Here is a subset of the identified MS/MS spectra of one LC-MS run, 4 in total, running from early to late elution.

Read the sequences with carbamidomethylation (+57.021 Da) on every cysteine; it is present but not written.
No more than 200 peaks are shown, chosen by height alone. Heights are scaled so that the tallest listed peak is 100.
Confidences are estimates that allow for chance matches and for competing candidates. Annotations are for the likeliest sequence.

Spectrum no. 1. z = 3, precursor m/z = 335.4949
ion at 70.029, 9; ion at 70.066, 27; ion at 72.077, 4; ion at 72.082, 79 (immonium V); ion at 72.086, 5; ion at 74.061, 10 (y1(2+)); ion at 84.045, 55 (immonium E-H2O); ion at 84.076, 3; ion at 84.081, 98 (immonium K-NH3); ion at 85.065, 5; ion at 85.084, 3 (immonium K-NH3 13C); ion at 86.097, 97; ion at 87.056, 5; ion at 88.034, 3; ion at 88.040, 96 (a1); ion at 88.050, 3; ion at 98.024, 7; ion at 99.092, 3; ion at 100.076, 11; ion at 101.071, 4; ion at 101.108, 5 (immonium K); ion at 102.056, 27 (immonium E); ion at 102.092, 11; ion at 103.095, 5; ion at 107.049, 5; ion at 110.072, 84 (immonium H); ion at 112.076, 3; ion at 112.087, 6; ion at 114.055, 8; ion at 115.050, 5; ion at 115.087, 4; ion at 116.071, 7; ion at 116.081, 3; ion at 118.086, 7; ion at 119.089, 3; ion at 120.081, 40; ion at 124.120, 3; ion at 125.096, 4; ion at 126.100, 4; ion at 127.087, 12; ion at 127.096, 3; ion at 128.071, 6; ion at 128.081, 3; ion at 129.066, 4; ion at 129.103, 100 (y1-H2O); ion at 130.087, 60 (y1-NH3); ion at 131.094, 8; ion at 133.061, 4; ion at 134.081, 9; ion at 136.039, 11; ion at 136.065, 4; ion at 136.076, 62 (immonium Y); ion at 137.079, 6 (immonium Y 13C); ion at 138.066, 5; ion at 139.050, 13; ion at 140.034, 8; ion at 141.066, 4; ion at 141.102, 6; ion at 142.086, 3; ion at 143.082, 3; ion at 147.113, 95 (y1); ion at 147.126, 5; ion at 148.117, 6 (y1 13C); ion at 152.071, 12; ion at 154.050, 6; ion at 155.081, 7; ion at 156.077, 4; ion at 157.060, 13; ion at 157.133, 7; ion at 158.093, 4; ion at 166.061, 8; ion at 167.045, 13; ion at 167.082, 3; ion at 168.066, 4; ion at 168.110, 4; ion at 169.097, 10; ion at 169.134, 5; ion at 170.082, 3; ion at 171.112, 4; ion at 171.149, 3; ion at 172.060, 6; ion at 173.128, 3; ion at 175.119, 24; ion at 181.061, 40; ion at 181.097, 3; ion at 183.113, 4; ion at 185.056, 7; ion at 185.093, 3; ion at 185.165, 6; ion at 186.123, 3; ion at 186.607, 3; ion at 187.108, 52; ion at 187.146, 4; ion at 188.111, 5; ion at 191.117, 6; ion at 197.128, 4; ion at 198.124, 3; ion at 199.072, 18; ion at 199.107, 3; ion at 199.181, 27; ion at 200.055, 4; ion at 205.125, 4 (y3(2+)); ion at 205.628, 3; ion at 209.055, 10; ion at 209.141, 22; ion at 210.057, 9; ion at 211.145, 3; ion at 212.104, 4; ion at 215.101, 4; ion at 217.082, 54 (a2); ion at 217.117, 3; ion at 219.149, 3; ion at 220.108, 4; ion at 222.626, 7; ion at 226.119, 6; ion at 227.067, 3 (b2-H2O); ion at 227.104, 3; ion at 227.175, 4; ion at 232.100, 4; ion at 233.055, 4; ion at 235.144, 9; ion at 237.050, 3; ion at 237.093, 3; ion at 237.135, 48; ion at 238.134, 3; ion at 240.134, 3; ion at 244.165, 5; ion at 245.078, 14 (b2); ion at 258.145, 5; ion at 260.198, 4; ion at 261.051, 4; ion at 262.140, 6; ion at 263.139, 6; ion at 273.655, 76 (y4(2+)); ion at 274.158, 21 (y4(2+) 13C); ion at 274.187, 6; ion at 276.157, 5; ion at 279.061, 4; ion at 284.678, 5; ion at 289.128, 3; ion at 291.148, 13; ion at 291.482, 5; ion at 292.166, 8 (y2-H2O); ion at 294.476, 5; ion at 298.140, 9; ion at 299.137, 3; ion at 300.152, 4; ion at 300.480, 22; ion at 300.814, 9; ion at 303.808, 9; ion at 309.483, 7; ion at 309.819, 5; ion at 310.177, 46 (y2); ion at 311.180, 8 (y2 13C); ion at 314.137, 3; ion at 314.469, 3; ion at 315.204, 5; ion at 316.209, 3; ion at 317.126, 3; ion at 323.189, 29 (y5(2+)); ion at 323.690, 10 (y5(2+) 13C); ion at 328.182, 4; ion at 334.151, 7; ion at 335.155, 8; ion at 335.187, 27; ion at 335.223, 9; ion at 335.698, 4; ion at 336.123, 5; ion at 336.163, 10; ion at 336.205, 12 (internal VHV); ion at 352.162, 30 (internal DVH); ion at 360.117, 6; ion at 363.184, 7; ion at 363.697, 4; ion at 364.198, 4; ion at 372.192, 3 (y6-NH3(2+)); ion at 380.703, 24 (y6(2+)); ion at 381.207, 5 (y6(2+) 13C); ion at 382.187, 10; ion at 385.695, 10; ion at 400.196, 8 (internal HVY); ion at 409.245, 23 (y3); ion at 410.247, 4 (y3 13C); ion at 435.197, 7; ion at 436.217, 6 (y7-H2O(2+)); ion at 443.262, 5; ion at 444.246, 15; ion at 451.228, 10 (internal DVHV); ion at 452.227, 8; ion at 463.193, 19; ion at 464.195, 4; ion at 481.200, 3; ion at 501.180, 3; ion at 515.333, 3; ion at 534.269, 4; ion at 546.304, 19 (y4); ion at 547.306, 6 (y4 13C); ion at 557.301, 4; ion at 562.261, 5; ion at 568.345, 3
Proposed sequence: DEDVHVYK
Confidence: confident, 99%
Calculated mass: 1003.4611 Da | Intensity explained: 49% | Protein match: Fatty acid synthase (fasn-1, P91871)

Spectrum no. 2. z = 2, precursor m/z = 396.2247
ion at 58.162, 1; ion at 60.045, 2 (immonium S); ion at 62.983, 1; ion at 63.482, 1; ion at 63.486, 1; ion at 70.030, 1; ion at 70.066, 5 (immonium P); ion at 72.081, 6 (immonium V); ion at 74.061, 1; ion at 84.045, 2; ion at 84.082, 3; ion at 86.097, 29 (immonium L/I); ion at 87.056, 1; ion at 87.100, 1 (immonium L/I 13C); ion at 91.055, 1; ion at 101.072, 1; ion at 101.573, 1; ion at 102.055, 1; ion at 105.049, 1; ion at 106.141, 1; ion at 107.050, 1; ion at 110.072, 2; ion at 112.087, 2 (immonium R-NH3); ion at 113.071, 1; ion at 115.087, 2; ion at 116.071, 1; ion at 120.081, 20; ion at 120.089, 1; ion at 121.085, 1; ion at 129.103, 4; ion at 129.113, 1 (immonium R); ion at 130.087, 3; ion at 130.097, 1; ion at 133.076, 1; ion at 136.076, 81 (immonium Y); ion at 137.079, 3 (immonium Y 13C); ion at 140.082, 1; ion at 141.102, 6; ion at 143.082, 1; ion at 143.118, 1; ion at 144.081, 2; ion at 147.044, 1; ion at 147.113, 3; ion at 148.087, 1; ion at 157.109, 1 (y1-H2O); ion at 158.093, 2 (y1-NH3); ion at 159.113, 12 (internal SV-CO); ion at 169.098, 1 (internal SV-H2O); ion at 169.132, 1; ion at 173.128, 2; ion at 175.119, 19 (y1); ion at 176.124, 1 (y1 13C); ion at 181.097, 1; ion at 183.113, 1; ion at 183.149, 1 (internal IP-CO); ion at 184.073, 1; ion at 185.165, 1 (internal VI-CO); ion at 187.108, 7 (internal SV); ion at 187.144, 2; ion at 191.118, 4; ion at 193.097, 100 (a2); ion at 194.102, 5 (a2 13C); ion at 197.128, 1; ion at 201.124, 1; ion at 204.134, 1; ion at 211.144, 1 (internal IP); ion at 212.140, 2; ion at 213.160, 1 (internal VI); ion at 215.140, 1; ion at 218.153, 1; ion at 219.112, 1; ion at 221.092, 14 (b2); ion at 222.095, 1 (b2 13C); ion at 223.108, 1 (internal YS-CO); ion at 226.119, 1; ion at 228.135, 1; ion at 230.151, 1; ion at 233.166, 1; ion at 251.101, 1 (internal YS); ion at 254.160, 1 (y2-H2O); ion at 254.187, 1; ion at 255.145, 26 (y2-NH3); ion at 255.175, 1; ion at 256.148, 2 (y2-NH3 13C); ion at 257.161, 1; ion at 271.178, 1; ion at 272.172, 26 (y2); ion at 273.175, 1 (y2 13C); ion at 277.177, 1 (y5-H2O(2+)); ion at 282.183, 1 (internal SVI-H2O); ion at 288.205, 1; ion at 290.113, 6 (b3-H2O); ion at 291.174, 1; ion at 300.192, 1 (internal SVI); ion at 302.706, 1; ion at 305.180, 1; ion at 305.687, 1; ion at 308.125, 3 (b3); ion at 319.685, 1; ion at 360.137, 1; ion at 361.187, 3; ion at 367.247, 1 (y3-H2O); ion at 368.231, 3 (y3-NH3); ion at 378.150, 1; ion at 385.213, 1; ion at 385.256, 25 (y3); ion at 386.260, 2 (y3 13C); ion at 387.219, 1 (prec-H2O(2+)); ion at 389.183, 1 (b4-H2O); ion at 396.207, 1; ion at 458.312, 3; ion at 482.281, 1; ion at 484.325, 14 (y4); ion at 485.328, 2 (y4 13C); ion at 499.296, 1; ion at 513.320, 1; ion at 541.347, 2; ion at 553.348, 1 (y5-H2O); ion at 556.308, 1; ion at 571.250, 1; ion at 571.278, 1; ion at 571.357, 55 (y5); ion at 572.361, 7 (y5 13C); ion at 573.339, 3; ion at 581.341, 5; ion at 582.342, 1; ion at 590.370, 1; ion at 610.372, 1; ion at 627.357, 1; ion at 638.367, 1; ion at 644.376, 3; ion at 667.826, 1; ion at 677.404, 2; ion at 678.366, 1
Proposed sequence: GYSVIPR
Confidence: probable, 95%
Calculated mass: 790.4337 Da | Intensity explained: 78% | Protein match: P-type domain-containing protein (aagr-2, Q21750)

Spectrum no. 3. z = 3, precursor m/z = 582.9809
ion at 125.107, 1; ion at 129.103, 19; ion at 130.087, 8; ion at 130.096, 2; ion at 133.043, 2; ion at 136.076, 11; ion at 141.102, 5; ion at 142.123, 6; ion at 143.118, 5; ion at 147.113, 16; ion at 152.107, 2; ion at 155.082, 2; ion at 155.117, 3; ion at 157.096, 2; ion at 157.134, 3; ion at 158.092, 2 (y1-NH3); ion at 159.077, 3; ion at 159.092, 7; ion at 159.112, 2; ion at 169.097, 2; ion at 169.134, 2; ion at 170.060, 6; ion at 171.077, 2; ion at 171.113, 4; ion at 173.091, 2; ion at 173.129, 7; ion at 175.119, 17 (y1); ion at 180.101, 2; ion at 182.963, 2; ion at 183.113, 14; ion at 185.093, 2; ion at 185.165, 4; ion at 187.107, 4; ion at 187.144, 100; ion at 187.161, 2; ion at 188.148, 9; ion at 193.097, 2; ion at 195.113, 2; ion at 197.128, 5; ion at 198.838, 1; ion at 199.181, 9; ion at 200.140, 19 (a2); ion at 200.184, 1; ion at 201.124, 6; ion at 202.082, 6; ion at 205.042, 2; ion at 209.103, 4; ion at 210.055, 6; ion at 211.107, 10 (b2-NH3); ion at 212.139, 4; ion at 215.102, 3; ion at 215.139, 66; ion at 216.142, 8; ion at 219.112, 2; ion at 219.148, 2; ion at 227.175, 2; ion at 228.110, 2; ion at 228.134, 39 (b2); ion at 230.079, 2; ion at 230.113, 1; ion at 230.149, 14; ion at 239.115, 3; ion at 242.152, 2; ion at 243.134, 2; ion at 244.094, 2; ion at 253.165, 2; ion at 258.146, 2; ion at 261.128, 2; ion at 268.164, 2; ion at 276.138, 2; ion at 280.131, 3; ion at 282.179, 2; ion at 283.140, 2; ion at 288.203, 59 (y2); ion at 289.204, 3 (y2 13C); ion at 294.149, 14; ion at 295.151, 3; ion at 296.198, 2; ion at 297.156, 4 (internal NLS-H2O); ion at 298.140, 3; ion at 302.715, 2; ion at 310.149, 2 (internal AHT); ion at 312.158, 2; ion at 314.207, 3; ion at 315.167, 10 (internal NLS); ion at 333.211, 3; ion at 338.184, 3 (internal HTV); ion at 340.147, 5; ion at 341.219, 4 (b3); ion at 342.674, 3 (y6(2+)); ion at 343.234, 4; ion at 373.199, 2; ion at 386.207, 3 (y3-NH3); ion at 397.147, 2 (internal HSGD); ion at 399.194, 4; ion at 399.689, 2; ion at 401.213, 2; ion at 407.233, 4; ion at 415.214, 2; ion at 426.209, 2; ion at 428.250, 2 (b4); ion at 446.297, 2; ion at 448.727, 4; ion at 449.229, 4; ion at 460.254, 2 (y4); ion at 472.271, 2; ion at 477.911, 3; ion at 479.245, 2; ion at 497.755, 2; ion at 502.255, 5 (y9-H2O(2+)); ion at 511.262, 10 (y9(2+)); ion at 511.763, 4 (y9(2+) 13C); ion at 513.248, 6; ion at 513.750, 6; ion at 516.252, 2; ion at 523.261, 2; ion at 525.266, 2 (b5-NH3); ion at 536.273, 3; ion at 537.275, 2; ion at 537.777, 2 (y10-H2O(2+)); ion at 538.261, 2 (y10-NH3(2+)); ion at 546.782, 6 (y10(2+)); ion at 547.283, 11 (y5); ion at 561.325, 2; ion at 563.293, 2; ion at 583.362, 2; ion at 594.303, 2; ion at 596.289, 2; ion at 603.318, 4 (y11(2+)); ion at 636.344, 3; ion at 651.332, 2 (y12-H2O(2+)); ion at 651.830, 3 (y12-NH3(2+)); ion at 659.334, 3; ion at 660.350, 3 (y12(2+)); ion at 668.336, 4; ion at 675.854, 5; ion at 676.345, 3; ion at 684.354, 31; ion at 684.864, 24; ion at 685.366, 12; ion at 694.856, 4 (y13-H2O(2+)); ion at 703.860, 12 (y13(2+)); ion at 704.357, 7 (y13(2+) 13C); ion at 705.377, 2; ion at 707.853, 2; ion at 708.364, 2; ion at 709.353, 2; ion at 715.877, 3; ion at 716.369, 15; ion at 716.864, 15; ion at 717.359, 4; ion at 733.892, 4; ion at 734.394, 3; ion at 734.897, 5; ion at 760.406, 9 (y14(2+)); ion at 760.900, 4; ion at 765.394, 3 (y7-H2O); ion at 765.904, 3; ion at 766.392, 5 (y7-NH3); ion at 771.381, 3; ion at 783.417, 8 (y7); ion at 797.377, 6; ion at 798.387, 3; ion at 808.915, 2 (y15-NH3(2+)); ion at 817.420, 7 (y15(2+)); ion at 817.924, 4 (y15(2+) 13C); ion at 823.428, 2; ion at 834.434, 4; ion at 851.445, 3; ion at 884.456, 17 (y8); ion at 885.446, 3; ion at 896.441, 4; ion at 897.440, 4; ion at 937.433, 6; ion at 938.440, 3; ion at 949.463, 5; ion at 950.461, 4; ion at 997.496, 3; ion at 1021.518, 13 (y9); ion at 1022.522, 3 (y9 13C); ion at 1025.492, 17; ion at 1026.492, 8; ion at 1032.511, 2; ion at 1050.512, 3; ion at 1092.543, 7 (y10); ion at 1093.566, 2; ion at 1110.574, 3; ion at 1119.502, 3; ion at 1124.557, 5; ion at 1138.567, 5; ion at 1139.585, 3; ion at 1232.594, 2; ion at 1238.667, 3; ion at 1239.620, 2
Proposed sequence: INLSNLAHTVHSGDLR
Confidence: confident, 99%
Calculated mass: 1745.9173 Da | Intensity explained: 29% | Protein match: Chromatin target of PRMT1 protein C-terminal domain-containing protein (aly-1, Q17561)

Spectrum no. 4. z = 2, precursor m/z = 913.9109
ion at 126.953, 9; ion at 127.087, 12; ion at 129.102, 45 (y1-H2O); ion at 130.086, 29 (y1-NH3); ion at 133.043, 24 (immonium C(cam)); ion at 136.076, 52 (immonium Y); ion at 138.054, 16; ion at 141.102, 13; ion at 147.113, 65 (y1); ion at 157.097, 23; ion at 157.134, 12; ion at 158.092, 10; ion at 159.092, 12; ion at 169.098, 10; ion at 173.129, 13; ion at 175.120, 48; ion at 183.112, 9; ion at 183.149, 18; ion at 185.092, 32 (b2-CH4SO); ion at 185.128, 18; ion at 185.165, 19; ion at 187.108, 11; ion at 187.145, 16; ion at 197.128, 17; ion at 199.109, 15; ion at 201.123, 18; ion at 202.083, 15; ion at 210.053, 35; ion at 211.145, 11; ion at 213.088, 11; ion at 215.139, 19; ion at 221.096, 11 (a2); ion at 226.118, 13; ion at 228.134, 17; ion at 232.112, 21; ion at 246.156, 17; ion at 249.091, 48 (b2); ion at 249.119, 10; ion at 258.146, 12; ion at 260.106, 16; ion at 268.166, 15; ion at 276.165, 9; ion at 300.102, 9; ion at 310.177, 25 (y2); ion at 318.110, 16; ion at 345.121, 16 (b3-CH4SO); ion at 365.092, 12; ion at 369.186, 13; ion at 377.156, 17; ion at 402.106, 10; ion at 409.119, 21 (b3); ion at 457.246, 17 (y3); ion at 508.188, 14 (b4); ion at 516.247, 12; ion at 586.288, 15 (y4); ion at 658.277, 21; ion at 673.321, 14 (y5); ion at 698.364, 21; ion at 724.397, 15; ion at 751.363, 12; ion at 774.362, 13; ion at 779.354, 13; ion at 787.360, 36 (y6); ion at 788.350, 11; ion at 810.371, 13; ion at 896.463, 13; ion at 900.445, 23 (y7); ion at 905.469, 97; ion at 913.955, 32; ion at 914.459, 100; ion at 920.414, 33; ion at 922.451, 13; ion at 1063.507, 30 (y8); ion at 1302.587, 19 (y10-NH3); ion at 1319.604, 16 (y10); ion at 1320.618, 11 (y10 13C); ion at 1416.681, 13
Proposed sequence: M(ox)TCVQQYINSEFYK
Confidence: confident, 99%
Calculated mass: 1825.8015 Da | Intensity explained: 35% | Protein match: Calcium-transporting ATPase (mca-2, O76833)

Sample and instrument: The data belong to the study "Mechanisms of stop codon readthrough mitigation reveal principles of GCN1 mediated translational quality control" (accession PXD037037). The study's record names Caenorhabditis elegans and Homo sapiens. Worm lysates were used for GFP-Trap or UV-crosslinked biotinylated-probe mRNA pull-down. Bound proteins were digested on-bead with the iST kit (trypsin) and measured label-free on a Q Exactive HF. Digestion enzyme: trypsin. Note that the data were acquired on Q Exactive HF with HCD fragmentation.